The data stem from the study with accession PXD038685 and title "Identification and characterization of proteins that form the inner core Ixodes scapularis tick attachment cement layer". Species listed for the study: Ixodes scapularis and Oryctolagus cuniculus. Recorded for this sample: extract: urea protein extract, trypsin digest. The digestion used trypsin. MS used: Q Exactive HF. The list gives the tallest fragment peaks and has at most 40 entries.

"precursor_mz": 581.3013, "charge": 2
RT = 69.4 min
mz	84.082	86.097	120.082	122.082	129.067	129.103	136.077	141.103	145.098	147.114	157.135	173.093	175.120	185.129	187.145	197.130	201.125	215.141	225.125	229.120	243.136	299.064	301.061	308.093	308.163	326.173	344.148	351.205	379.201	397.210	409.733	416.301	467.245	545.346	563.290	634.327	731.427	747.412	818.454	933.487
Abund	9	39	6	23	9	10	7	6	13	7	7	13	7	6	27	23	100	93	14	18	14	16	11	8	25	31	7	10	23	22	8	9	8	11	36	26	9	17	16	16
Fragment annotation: immonium K-NH3 at 84.082; immonium L/I at 86.097; y1-H2O at 129.103; y1 at 147.114; a2 at 201.125; b2 at 229.120; b3 at 344.148; y6++ at 409.733; y3 at 416.301; y7++ at 467.245; y4 at 545.346; y5 at 731.427; y6 at 818.454; y7 at 933.487
Match: DIDSWEIRK (confident)
Calculated mass: 1160.5826 Da; Precursor mass error: +4.7 ppm; Intensity explained: 35%
Another precursor seems to contribute: EITALAPSTMK/2 at m/z 581.32, with b2 at 243.136; y3 at 379.201; y5 at 563.290; y6 at 634.327; y7 at 747.412